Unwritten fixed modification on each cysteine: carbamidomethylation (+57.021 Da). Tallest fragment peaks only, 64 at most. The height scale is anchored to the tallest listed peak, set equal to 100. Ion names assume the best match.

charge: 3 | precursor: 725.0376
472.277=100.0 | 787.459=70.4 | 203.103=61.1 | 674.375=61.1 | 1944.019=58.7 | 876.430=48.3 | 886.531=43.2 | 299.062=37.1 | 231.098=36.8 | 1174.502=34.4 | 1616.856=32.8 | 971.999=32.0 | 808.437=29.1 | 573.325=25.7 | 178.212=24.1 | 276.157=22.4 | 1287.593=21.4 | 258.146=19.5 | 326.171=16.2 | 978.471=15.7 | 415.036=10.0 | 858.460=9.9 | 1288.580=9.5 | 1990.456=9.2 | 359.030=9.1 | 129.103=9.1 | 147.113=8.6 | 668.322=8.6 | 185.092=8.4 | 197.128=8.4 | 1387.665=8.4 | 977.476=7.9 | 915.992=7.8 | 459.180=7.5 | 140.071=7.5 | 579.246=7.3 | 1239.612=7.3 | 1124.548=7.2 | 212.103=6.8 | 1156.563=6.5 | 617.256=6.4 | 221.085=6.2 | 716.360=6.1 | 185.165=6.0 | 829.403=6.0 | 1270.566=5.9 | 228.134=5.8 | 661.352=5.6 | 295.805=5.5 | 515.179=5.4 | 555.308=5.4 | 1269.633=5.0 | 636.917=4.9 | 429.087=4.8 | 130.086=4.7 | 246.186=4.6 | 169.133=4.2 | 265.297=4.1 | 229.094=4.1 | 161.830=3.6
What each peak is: y1-H2O at 129.103 | y1-NH3 at 130.086 | y1 at 147.113 | int. PV-CO at 169.133 | int. PV at 197.128 | a2 at 203.103 | int. NN at 229.094 | b2 at 231.098 | y2-H2O at 258.146 | y2 at 276.157 | int. PVE at 326.171 | b4 at 459.180 | y4 at 472.277 | y5-H2O at 555.308 | y5 at 573.325 | b10-NH3²⁺ at 579.246 | y6 at 674.375 | y7 at 787.459 | y14²⁺ at 808.437 | y8 at 886.531 | y17²⁺ at 971.999 | b10 at 1174.502 | b11-NH3 at 1270.566 | b11 at 1287.593
Candidate: TENNVSERDELVITTPVEK
Confidence in the match: 0.99
Other possibilities: n/a
Formula: C91H153N25O36
Calculated mass: 2172.0910 Da
Backbone bonds with an ion: 11 of 18
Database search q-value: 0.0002
Protein match: Uncharacterized protein LOC113506908 (LOC113506908, A0A7E5WXH7)
Location: 198-216
Residues the ladder does not order: T1-E2, S6-E10, P16-V17

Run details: Species listed for the study: Spodoptera frugiperda and Trichoplusia ni. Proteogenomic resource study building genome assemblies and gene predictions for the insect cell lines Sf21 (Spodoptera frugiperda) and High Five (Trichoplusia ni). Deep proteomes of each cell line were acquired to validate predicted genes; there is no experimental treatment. Recorded for this sample: strain: High Five; material: cells; extract: tryptic peptides, high pH reversed-phase prefractionated; method: MaxQuant Andromeda peak list, HCD FTMS. Digestion enzyme: trypsin. Fragments with a clear isotope pattern were recalculated as singly charged ions.